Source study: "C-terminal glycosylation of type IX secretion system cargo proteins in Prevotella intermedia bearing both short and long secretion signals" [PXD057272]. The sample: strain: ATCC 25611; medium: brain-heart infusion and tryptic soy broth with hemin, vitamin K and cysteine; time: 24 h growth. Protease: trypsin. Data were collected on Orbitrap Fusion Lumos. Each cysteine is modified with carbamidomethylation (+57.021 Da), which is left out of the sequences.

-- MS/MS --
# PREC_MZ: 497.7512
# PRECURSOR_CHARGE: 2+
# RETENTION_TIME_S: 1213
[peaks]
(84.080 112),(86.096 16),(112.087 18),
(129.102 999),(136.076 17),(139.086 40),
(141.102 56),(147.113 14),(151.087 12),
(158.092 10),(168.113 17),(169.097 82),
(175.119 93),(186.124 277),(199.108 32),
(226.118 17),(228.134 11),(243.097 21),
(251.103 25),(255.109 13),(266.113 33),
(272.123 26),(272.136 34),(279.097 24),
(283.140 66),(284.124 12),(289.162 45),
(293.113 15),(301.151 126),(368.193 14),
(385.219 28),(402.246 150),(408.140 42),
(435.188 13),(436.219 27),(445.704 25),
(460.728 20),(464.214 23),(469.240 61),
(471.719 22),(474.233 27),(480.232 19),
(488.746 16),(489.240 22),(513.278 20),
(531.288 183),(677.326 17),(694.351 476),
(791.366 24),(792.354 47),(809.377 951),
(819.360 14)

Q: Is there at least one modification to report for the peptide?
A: None to report.

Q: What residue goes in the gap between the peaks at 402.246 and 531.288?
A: Between the peaks lies a gap of 129.042, matching glutamate (E), for which the residue mass is 129.043.

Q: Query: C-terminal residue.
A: Arginine, R.

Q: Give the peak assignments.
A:
y1 175.12
y2 289.16
y3 402.25
y4 531.29
y5 694.35
y6 809.38
y7^2 469.24
b2 186.12
b3 301.15
b4 464.21
y1-NH3 158.09
y2-NH3 272.14
y3-NH3 385.22
y4-H2O 513.28
y5-NH3 677.33
y6-H2O 791.37
y6-NH3 792.35
y7-NH3^2 460.73
b2-H2O 168.11
b2-NH3 169.10
b3-H2O 283.14
b3-NH3 284.12
a4 436.22
p-H2O^2 488.75
p-NH3^2 489.24
int. LN 228.13
int. DY-CO 251.10
int. DY 279.10
int. YE 293.11
int. DYE 408.14
imm. K-NH3 84.08
imm. L/I 86.10
imm. R-NH3 112.09
imm. Y 136.08

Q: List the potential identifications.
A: GKDYELNR
Match probability: 0.99